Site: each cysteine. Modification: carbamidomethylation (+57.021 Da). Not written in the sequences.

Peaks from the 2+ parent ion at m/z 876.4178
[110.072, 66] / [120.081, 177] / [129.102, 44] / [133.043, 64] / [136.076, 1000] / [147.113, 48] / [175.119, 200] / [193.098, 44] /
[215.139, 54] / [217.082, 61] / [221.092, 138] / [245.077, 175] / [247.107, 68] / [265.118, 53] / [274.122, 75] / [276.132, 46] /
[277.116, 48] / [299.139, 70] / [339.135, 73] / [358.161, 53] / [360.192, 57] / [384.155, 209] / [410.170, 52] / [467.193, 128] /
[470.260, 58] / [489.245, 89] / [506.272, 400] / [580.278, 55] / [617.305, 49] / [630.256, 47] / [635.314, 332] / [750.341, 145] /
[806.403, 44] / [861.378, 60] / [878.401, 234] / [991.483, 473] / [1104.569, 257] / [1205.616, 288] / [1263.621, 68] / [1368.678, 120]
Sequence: YGYYTILQDEPSFR
Reliability: firm
Elemental formula: C82H114N18O25
Mass error: +0.5 ppm
Explained intensity: 83%
Backbone bonds with an ion: 10 of 13
Species: Spodoptera frugiperda
Observed mass: 1750.821 Da
Ion assignments:
[110.072, 66] unknown / [120.081, 177] immonium F / [129.102, 44] unknown / [133.043, 64] unknown / [136.076, 1000] immonium Y / [147.113, 48] unknown / [175.119, 200] y1+ / [193.098, 44] a2+ /
[215.139, 54] internal TI / [217.082, 61] internal DE-CO / [221.092, 138] b2+ / [245.077, 175] internal DE / [247.107, 68] internal YT-H2O / [265.118, 53] internal YT / [274.122, 75] unknown / [276.132, 46] unknown /
[277.116, 48] unknown / [299.139, 70] unknown / [339.135, 73] unknown / [358.161, 53] unknown / [360.192, 57] unknown / [384.155, 209] b3+ / [410.170, 52] unknown / [467.193, 128] unknown /
[470.260, 58] internal ILQD / [489.245, 89] y4-NH3+ / [506.272, 400] y4+ / [580.278, 55] unknown / [617.305, 49] y5-H2O+ / [630.256, 47] b5-H2O+ / [635.314, 332] y5+ / [750.341, 145] y6+ /
[806.403, 44] unknown / [861.378, 60] y7-NH3+ / [878.401, 234] y7+ / [991.483, 473] y8+ / [1104.569, 257] y9+ / [1205.616, 288] y10+ / [1263.621, 68] unknown / [1368.678, 120] y11+

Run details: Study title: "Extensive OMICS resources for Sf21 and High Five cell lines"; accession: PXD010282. Species listed for the study: Spodoptera frugiperda and Trichoplusia ni. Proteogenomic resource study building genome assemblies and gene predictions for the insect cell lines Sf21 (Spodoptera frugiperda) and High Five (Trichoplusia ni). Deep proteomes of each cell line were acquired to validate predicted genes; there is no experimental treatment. The sample: strain: Sf21; material: cells; extract: tryptic peptides, high pH reversed-phase prefractionated; method: MaxQuant Andromeda peak list, HCD FTMS. Digestion protease: trypsin. Fragment m/z values are singly charged equivalents where a charge could be assigned, and as recorded otherwise.